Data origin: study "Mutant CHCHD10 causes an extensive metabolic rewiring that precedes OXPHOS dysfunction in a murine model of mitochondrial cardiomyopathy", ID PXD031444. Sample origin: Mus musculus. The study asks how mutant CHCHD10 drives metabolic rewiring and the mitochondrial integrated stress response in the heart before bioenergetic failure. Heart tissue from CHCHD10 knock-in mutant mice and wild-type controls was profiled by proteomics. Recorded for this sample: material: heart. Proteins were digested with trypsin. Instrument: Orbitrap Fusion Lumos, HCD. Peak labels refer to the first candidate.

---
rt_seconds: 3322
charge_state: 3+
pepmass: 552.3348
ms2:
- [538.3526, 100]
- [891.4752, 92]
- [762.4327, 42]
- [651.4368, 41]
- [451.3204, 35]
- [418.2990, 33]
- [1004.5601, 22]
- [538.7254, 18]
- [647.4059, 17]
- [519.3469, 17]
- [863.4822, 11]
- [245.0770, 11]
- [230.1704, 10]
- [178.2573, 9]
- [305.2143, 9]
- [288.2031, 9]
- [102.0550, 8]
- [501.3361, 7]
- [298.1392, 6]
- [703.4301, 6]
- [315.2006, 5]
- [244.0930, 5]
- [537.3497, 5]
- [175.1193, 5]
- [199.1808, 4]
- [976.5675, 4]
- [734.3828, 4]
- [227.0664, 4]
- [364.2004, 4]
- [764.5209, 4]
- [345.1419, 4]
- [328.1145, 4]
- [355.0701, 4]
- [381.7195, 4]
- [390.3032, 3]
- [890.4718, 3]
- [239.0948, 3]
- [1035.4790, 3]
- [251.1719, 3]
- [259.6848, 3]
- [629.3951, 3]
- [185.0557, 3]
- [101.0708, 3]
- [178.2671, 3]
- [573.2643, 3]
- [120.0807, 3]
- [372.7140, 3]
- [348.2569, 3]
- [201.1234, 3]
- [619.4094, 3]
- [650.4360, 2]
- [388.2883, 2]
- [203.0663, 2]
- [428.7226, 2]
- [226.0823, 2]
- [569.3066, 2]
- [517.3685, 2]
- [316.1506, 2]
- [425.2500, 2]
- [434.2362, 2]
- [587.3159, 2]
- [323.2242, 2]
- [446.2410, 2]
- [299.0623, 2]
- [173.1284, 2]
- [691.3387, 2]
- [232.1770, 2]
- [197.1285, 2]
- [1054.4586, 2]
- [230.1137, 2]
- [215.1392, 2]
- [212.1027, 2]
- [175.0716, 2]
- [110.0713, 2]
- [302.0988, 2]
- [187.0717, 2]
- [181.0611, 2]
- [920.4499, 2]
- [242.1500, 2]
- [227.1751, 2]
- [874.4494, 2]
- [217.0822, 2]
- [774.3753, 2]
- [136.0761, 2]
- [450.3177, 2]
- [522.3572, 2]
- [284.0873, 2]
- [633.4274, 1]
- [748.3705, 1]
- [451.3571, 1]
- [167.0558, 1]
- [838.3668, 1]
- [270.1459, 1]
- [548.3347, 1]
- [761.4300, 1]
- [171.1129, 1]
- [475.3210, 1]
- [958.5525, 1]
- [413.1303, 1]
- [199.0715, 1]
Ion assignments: 101.0708 immonium Q | 102.0550 immonium E | 173.1284 IS-CO internal | 199.1808 II-CO internal | 201.1234 IS internal | 212.1027 TQ-H2O internal | 217.0822 DE-CO internal | 227.0664 DE-H2O internal | 227.1751 II internal | 230.1137 TQ internal | 244.0930 QD internal | 245.0770 DE internal | 305.2143 whole tag | 345.1419 TQD internal | 390.3032 a1 | 418.2990 b1 | 451.3204 y1 | 501.3361 b2-H2O | 519.3469 b2 | 538.3526 y2 | 619.4094 a3 | 629.3951 b3-H2O | 633.4274 y3-H2O | 647.4059 b3 | 651.4368 y3 | 762.4327 b4 | 764.5209 y4 | 863.4822 a5 | 874.4494 b5-NH3 | 891.4752 b5 | 976.5675 a6 | 1004.5601 b6
Ranking: {"(+304.21)-LTQDEIISK(+304.21)": "firm"}
PTMs: a TMTpro tag on the N-terminus and a TMTpro tag on K9
Calculated mass: 1653.9798 Da
Precursor error: +1.7 ppm
Explained intensity: 71%
Bond coverage: 8 of 8
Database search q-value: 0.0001
Protein: Kinesin light chain (Klc1, A0A5F8MPZ2)
Location: 19-27
Species: Mus musculus
Neutral mass: 1653.983 Da
Stretches of unproven order: none